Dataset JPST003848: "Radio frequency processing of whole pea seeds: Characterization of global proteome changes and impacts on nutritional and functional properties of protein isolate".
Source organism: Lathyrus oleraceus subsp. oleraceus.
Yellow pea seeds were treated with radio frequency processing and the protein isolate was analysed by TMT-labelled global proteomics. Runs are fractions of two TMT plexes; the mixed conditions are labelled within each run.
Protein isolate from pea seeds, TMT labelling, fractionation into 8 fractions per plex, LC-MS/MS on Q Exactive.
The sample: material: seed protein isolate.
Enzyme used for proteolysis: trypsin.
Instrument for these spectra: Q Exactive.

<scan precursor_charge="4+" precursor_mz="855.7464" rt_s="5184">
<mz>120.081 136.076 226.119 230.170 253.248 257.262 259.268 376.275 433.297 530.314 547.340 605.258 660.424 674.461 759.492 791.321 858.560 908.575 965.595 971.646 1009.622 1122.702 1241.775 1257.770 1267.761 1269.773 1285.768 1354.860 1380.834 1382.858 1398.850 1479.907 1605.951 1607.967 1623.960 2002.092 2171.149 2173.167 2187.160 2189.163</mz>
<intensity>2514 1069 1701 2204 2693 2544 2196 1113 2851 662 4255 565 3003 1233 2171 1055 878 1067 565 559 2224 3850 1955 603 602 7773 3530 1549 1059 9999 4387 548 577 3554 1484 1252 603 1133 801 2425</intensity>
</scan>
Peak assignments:
y1+ +K[+229.1629] 376.275
y2+ +G 433.297
y3+ +N 547.340
y4+ +L 660.424
y5+ +V 759.492
y6+ +V 858.560
y7+ +L 971.646
b2+ +[+229.1629]-SK[+229.1629] 674.461
b4+ +PH 908.575
b5+ +T 1009.622
b6+ +L 1122.702
b7+ +F 1269.773
b8+ +L 1382.858
b10+ +P[+15.9949]Q 1623.960
b15+ 2189.163
y3-NH3+ 530.314
b10-H2O+ 1605.951
b15-H2O+ 2171.149
a7+ 1241.775
a8+ 1354.860
imm. F 120.081
imm. Y 136.076
cleaved tag 230.170
Candidate sequences:
- [+229.1629]-SK[+229.1629]PHTLFLP[+15.9949]QYTDADFILVVLNGK[+229.1629], 60%
Measured neutral mass: 3418.956 Da